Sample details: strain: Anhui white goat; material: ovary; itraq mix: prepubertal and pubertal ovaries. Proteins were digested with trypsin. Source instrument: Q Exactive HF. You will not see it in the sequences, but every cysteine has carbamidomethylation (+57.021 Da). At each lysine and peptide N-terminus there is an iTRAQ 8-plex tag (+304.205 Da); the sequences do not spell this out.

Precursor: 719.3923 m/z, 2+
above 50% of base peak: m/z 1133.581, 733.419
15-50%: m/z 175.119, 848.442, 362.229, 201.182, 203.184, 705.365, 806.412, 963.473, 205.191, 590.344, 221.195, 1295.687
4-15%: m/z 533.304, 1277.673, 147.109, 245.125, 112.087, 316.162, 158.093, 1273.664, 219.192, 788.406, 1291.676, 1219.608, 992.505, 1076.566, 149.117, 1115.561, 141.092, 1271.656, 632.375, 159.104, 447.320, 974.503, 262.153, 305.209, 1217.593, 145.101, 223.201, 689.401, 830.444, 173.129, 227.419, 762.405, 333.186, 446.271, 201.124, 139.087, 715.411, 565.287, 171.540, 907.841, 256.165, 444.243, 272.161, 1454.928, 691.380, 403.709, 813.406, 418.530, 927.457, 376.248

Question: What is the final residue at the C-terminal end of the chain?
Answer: R (arginine).

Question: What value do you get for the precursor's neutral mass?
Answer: 1436.770 Da, the result of (m/z minus 1.00728) times 2.

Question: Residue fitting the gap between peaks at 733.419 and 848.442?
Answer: The gap amounts to 115.023; the matching residue is aspartate (D) at residue mass 115.027.

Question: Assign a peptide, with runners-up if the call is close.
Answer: GLDDTVSIASR
Match confidence: 0.99
Alternatives: n/a

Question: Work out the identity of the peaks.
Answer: y7 at 733.419 | y1 at 175.119 | y8 at 848.442 | b1 at 362.229 | b4 at 705.365 | b5 at 806.412 | y9 at 963.473 | b3 at 590.344 | y5 at 533.304 | y2-NH3 at 245.125 | imm R-NH3 at 112.087 | y3-NH3 at 316.162 | y1-NH3 at 158.093 | b5-H2O at 788.406 | b7 at 992.505 | y10 at 1076.566 | y6 at 632.375 | a2 at 447.320 | b7-H2O at 974.503 | y2 at 262.153 | whole tag at 305.209 | y8-H2O at 830.444 | TV-CO internal at 173.129 | y3 at 333.186 | y4 at 446.271 | TV internal at 201.124 | y7-H2O at 715.411 | SIA internal at 272.161

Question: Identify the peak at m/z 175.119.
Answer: Ion y1 is the peak at m/z 175.119: the last residue (R), charge 1+.

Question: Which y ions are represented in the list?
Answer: y1, y2, y3, y4, y5, y6, y7, y8, y9 and y10.

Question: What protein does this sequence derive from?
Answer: Msx2-interacting protein (SPEN, A0A452G1G8), residues 90 to 100.